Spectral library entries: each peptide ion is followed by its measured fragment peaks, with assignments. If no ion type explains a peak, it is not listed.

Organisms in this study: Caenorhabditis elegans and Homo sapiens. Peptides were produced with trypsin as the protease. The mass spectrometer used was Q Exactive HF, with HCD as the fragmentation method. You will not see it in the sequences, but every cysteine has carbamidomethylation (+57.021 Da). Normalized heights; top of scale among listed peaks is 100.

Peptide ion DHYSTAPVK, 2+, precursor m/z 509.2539
(72.082, 39) imm. V
(84.081, 24) imm. K-17
(110.072, 73) imm. H
(129.102, 43) y1-18
(130.087, 40) y1-17
(136.076, 11) imm. Y
(147.113, 63) y1
(225.099, 36) a2
(246.182, 13) y2
(253.093, 100) b2
(343.235, 43) y3
(414.272, 8) y4
(416.156, 20) b3
(451.741, 9) y8^2
(602.352, 14) y6
(657.257, 20) b6-18
(675.274, 18) b6
(765.419, 19) y7
Confidence in the match: 99%

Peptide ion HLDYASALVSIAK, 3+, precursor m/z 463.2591
(110.072, 100) imm. H
(129.103, 41) y1-18
(130.086, 27) y1-17
(136.076, 73) imm. Y
(147.113, 42) y1
(200.139, 7) y2-18
(201.123, 31) y2-17
(218.150, 28) y2
(223.156, 14) a2
(251.150, 23) b2
(282.181, 10) int LVS-18
(300.193, 9) int LVS
(348.169, 12) b3-18
(366.177, 18) b3
(418.264, 25) y4
(517.334, 21) y5
(529.239, 20) b4
(600.280, 9) b5
(630.419, 10) y6
(669.299, 15) b6-18
Confidence in the match: 99%